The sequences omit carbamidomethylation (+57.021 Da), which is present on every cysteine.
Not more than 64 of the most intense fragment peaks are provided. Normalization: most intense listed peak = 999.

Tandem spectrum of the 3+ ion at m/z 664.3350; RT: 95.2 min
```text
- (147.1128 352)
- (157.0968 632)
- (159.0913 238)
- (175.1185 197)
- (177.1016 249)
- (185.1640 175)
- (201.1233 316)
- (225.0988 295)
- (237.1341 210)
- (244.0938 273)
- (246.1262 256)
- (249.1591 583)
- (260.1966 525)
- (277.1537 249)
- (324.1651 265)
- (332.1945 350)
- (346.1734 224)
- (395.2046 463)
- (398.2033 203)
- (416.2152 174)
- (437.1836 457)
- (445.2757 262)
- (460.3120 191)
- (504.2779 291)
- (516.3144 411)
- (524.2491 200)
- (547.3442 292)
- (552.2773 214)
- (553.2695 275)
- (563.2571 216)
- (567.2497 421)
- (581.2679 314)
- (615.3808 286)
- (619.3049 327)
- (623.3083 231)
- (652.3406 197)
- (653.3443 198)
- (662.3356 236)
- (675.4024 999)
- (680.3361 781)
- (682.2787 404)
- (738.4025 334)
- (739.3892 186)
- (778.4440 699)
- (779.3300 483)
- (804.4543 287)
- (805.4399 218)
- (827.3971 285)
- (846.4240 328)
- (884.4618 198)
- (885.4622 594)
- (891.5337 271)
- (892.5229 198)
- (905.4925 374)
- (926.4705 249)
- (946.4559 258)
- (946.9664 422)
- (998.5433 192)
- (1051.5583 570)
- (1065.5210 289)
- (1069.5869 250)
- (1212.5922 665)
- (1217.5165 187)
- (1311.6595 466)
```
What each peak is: 147.11 (y1+ +K) | 260.20 (y2+ +I) | 460.31 (y4+ +TV) | 547.34 (y5+ +S) | 675.40 (y7+ +GA) | 905.49 (y9+ +TE) | 1065.52 (y10+ +C) | 1212.59 (y11+ +F) | 1311.66 (y12+ +V) | 946.46 (y18++) | 157.10 (b2+ +VG) | 680.34 (b7+) | 926.47 (b9+ +VF) | 652.34 (a7+) | 244.09 (internal GAD) | 324.17 (internal SHV)
Putative peptide: VGADLSHVFCTEGASTVIK, confident
Modified residues: only the fixed ones; Mass error: +0.1 ppm; Share of listed intensity explained: 32%; Cleavages seen: 11 of 18

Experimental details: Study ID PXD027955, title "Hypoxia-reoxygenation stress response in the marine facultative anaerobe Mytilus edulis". In terms of species, the sample is from Mytilus edulis. Experimental condition: material: digestive gland mitochondria; extract: phosphoprotein enrichment; treatment: hypoxia-reoxygenation (10 min anoxia, 15 min reoxygenation). Digestion was done with trypsin. The spectra were recorded on Q Exactive.